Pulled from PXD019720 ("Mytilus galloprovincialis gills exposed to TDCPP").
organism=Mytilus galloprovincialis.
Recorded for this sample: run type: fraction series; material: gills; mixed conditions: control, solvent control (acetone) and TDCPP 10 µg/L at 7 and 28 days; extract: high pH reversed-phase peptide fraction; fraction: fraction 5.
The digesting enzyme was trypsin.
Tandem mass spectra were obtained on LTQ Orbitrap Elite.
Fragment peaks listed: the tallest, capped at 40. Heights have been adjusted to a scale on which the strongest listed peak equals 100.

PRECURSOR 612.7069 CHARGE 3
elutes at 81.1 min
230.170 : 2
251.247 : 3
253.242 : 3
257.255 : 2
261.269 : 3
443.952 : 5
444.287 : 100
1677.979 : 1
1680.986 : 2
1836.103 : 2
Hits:
1) (tmt)-TATGEDVSLK(tmt)K(tmt)	60%
Annotated peaks:
p+ 1836.103
tag ion 230.170